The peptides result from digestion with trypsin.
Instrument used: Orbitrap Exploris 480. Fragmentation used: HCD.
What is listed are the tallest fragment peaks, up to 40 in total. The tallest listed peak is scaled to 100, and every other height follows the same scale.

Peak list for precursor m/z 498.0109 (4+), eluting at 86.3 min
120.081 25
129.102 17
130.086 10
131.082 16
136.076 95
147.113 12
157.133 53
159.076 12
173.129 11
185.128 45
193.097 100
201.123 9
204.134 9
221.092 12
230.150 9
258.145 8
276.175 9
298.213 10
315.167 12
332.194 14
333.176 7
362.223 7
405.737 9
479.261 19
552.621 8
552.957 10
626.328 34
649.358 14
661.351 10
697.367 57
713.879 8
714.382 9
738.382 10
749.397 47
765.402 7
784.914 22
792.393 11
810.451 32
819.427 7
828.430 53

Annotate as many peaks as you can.
147.113 (y1 +K), 333.176 (y3 +GE), 661.351 (y6 +TNL), 792.393 (y7 +M), 649.358 (y11^2), 713.879 (y12^2 +E), 749.397 (y13^2 +A), 784.914 (y14^2 +A), 828.430 (y15^2 +S), 552.621 (y15^3), 221.092 (b2 +GY), 552.957 (b15^3), 129.102 (y1-18), 130.086 (y1-17), 258.145 (y2-18), 315.167 (y3-18), 819.427 (y15-18^2), 193.097 (a2), 131.082 (int(SA-28)), 159.076 (int(SA)), 173.129 (int(IS-28)), 201.123 (int(IS)), 136.076 (imm. Y), 714.382 (y12^2 isotope)

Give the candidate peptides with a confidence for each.
GYISAAELRHVMTNLGEK, very high

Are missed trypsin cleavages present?
1, on the C-terminal side of R9.

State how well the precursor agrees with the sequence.
m/z (calc) = 498.0110; error = -0.2 ppm.